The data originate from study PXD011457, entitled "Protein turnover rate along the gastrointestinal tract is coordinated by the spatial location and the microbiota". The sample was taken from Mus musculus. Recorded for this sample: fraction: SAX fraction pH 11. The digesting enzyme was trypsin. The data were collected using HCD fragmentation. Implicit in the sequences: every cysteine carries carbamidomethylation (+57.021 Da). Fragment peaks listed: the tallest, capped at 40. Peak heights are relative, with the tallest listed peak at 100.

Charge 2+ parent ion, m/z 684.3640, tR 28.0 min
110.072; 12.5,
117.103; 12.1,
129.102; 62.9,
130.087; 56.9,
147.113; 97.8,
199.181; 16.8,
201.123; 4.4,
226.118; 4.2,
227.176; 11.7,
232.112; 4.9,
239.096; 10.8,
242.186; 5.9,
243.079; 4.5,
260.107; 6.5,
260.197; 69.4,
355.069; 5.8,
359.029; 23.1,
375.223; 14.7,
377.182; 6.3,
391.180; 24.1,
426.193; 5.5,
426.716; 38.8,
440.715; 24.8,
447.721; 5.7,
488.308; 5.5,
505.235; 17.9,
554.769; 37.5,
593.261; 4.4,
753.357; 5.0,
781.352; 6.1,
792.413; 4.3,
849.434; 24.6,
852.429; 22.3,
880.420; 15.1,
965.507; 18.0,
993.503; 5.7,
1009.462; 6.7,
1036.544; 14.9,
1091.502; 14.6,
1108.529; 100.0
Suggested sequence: VCGHRGNVLDIK
Match probability: 99%
Modified residues: only the fixed ones
Mass error: -0.4 ppm
Matched intensity: 74%
Bond coverage: 6 of 11
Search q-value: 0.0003
Measured neutral mass: 1366.713 Da
Residues whose order the peaks leave open: V1-C2, G3-N7
Fragment ions: {"imm H": 110.072, "y1-18": 129.102, "y1-17": 130.087, "y1": 147.113, "a2": 232.112, "y2-18": 242.186, "b2": 260.107, "y2": 260.197, "y3": 375.223, "b7^2+": 391.180, "b8^2+": 440.715, "y4": 488.308, "b10^2+": 554.769, "b5-17": 593.261, "a7": 753.357, "b7": 781.352, "a8": 852.429, "b8": 880.420, "a9": 965.507, "b9": 993.503, "b10-17": 1091.502, "b10": 1108.529}